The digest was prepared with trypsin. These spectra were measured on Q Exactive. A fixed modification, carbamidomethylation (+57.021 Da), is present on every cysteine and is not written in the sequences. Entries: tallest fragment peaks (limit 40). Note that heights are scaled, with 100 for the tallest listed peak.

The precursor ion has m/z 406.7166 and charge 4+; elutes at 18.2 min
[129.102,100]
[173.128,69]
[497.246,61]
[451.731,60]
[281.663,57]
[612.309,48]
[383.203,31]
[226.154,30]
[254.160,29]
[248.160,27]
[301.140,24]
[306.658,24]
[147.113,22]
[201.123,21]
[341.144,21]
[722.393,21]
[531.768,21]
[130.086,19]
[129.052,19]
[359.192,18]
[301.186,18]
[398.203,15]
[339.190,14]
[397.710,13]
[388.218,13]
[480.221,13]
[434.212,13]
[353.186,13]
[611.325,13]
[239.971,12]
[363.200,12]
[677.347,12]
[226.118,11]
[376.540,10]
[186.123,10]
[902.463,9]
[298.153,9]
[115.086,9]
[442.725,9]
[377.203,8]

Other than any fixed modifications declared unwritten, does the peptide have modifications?
No modifications to list.

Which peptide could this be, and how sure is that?
RPENPKPQDGKETK 0.99

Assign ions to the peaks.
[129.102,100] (y1-H2O)
[173.128,69] (?)
[497.246,61] (b4)
[451.731,60] (y8++)
[281.663,57] (y5++)
[612.309,48] (?)
[383.203,31] (b3)
[226.154,30] (internal PK)
[254.160,29] (b2)
[248.160,27] (y2)
[301.140,24] (?)
[306.658,24] (?)
[147.113,22] (y1)
[201.123,21] (?)
[341.144,21] (internal PEN)
[722.393,21] (b6)
[531.768,21] (b9++)
[130.086,19] (y1-NH3)
[129.052,19] (?)
[359.192,18] (y3-H2O)
[301.186,18] (?)
[398.203,15] (?)
[339.190,14] (?)
[397.710,13] (?)
[388.218,13] (?)
[480.221,13] (b4-NH3)
[434.212,13] (?)
[353.186,13] (b6-NH3++)
[611.325,13] (?)
[239.971,12] (?)
[363.200,12] (?)
[677.347,12] (y6)
[226.118,11] (internal PQ)
[376.540,10] (y10+++)
[186.123,10] (internal GK)
[902.463,9] (y8)
[298.153,9] (?)
[115.086,9] (?)
[442.725,9] (y8-H2O++)
[377.203,8] (y3)

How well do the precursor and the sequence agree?
The error is -0.2 ppm, given a calculated m/z of 406.7167.

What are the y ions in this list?
y1, y2, y3, y5, y6, y8 and y10.